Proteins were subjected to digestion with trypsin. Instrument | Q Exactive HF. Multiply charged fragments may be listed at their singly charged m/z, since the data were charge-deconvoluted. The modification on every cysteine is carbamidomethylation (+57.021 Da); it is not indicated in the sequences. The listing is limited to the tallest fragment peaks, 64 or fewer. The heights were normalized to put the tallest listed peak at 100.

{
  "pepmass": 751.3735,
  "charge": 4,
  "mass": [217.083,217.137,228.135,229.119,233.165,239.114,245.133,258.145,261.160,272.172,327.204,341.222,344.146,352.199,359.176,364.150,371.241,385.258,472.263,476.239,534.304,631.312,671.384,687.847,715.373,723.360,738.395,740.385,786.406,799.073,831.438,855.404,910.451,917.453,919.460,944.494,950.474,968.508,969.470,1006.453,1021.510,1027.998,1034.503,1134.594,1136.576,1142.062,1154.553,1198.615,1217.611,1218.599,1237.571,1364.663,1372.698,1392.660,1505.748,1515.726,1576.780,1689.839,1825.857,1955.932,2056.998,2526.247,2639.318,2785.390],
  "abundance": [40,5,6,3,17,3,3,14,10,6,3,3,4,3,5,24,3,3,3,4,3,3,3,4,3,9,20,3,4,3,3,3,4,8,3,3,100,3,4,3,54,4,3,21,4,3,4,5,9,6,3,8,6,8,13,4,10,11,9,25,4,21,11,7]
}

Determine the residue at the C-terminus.
Arginine, symbol R.

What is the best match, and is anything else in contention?
1) SEFIMLNLVHETTDTHLAPDGFYVPR | confident, 99%

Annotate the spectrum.
b2 217.083
int IM-CO 217.137
int LN 228.135
int FI-CO 233.165
int TH 239.114
int IM 245.133
int FI 261.160
y2 272.172
int NLV 327.204
int THL 352.199
int MLN 359.176
b3 364.150
y3 371.241
int IMLN 472.263
y4 534.304
y19 3+ 723.360
y6 738.395
y21 3+ 799.073
y8 950.474
y17-H2O 2+ 969.470
y9 1021.510
y18 2+ 1027.998
y10 1134.594
y12 1372.698
y15 1689.839
y17 1955.932
y22 2526.247
y23 2639.318